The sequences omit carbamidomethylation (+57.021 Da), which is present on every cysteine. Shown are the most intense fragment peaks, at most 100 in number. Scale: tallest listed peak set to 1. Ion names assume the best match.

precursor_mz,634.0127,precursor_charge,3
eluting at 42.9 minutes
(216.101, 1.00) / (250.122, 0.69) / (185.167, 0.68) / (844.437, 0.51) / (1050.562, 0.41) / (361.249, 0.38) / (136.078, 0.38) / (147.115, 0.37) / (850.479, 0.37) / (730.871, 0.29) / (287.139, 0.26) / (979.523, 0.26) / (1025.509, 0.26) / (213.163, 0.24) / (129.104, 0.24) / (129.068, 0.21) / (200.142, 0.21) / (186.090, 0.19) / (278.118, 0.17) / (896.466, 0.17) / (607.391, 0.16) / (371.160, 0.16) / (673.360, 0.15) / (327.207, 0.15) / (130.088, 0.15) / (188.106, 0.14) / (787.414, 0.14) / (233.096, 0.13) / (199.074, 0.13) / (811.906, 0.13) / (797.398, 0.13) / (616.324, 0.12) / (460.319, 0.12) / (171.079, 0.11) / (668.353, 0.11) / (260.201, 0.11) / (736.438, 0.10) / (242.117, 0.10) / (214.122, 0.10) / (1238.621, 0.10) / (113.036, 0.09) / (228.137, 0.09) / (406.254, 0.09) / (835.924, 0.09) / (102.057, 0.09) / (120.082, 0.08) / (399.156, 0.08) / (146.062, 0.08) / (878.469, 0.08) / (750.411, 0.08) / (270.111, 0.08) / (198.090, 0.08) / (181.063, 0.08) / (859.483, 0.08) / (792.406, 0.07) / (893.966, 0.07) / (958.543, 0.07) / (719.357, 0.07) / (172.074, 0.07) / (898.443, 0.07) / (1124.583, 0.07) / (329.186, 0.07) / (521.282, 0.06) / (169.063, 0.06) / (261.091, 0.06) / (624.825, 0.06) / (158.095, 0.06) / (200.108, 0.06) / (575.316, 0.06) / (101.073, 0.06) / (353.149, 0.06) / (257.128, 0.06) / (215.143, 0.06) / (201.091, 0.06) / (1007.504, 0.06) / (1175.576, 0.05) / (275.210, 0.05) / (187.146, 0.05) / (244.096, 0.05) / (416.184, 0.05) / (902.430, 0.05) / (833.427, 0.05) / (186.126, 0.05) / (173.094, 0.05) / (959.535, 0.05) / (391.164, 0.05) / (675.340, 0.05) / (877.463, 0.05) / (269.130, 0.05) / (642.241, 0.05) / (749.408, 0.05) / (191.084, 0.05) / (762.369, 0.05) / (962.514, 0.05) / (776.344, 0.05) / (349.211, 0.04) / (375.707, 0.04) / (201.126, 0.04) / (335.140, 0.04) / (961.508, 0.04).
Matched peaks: 147.115 [y1], 349.211 [y3], 575.316 [y5], 859.483 [y7], 958.543 [y8], 673.360 [y11(2+)], 730.871 [y12(2+)], 787.414 [y13(2+)], 844.437 [y14(2+)], 893.966 [y15(2+)], 213.163 [b2], 327.207 [b3], 877.463 [b15(2+)], 129.104 [y1-18], 130.088 [y1-17], 835.924 [y14-17(2+)], 185.167 [a2], 101.073 [immonium Q], 102.057 [immonium E]
Best candidate: LVNIDNCLVQRPETTK - 0.99
Elemental formula: C80H138N24O27S; Precursor mass error: +14.7 ppm; Backbone bonds with an ion: 10 of 15; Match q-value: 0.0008; Precursor neutral mass: 1899.016 Da
Likely also present: NYGQAQNVEVEFDMKK, charge 3, m/z 633.98; its peaks: 275.210 [y2], 278.118 [b2], 335.140 [b3], 406.254 [y3], 521.282 [y4], 668.353 [y5], 776.344 [b7], 797.398 [y6], 896.466 [y7], 1025.509 [y8], 1124.583 [y9], 1238.621 [y10]

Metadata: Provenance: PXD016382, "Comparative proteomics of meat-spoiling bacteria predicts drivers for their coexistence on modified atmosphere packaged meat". The sample: material: bacterial cells; medium: meat simulation medium; time: exponential growth phase. Enzyme: trypsin. Fragmentation by HCD; spectra measured on Q Exactive HF-X.